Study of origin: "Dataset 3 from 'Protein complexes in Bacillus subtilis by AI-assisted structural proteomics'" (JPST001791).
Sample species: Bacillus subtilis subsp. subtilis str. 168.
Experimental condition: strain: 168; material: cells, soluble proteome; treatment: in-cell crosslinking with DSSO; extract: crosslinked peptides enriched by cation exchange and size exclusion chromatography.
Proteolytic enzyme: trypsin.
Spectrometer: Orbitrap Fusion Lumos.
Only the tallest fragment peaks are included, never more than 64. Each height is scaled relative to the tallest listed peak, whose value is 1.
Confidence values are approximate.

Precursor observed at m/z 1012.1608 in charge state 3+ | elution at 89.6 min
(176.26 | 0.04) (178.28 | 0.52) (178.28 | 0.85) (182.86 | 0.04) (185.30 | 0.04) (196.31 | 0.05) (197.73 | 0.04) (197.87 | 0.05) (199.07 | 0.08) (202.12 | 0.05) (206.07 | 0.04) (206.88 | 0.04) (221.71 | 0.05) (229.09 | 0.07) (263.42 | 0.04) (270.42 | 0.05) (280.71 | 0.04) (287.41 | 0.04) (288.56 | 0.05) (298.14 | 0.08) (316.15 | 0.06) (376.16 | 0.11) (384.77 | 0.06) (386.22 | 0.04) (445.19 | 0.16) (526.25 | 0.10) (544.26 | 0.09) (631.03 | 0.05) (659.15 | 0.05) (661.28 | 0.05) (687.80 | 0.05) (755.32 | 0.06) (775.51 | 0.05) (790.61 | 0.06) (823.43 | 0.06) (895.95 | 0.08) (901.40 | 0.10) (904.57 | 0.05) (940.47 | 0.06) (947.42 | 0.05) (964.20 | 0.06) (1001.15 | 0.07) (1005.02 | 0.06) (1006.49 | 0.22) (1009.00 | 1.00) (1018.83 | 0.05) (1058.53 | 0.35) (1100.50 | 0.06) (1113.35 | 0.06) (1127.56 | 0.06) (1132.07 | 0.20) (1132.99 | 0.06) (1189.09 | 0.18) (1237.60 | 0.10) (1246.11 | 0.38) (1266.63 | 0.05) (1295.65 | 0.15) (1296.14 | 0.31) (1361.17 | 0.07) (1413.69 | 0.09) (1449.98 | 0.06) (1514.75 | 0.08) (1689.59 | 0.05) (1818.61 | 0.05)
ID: ESVEVNNFVPEYLTFDAEKLEGTFTR
Reliability: probable, 90%
Modifications: none
Formula: C137H204N32O46
Precursor mass error: -0.1 ppm
Bond coverage: 12 of 25
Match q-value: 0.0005
Organism: Bacillus subtilis
Stretches of unproven order: E1-V3, P10-E11, Y12-L13, D16-K19, L20-R26
Fragment assignments: y17^2+ at 1009.00 | y21^2+ at 1246.11 | y18^2+ at 1058.53 | y22^2+ M+1 at 1296.14 | precursor-NH3^3+ at 1006.49 | y19^2+ at 1132.07 | y20^2+ at 1189.09 | b4 at 445.19 | y22^2+ at 1295.65 | NNF internal at 376.16 | y21-NH3^2+ at 1237.60 | b8-H2O at 901.40 | b5-H2O at 526.25 | y12 at 1413.69 | b5 at 544.26 | y15^2+ at 895.95 | b3-H2O at 298.14 | b2-H2O at 199.07 | y13 at 1514.75 | NN internal at 229.09 | y7 at 823.43 | b3 at 316.15 | b7-NH3 at 755.32 | y11 at 1266.63